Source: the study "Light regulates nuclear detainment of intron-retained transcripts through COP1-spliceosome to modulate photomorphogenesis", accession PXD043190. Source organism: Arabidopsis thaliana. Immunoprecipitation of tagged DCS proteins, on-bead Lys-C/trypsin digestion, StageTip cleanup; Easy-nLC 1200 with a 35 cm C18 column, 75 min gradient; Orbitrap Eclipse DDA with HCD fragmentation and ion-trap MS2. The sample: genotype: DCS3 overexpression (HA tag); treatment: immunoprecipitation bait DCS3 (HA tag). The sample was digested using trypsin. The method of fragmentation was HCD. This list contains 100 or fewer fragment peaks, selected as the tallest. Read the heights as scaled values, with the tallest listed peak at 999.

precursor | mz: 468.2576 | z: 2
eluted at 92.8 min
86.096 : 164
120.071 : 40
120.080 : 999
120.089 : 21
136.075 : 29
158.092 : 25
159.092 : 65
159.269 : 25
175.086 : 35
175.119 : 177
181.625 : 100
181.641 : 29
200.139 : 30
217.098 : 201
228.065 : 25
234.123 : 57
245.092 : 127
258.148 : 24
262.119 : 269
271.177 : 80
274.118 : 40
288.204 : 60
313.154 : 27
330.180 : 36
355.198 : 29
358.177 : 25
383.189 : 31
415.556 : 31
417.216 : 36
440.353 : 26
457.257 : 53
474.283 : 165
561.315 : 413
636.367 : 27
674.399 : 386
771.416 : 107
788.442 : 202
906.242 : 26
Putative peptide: FNLSWLR - secure, 99%
Molecular formula: C45H66N12O10; Monoisotopic mass: 934.5025 Da; Precursor error: -2.0 ppm; Share of listed intensity explained: 80%; Bond coverage: 6 of 6; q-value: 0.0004; Measured neutral mass: 934.501 Da
Ion assignments: 120.080: immonium F, 561.315: y4, 674.399: y5, 262.119: b2, 788.442: y6, 175.119: y1, 474.283: y3, 86.096: immonium L/I, 245.092: b2-NH3, 771.416: y6-NH3, 271.177: y2-NH3, 159.092: immonium W, 288.204: y2, 234.123: a2, 457.257: y3-NH3, 274.118: internal-SW, 358.177: b3-NH3, 158.092: y1-NH3